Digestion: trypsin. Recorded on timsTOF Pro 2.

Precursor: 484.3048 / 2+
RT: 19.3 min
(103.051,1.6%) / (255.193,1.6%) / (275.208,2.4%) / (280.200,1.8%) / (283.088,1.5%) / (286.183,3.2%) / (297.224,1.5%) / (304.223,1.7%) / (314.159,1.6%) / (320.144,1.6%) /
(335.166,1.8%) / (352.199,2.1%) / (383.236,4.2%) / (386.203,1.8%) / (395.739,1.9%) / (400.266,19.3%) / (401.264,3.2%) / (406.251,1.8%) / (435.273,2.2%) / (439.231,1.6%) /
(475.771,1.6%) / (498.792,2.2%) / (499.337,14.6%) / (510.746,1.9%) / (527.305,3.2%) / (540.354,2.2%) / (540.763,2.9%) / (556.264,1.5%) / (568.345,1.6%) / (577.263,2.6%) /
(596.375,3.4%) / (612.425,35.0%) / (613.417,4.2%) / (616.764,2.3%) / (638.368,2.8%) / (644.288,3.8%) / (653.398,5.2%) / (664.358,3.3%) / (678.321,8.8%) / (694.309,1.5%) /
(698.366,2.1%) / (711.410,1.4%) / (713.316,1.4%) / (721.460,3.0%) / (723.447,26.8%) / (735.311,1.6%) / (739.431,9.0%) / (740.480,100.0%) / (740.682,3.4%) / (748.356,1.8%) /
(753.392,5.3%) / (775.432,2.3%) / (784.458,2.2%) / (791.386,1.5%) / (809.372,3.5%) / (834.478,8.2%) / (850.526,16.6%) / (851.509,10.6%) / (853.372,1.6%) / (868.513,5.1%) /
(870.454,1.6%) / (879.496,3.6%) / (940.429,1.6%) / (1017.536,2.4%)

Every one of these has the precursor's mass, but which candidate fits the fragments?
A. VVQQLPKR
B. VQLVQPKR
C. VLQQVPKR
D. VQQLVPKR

The answer is VQQLVPKR, option D. Match counts for b and y ions: 2 for A, 3 for B, 3 for C and 5 for D.

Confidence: 0.99
Peaks accounted for: 286.18 y2-NH3, 383.24 y3-NH3, 400.27 y3, 499.34 y4, 540.35 a5, 568.35 b5, 612.43 y5, 723.45 y6-NH3, 740.48 y6, 851.51 y7-NH3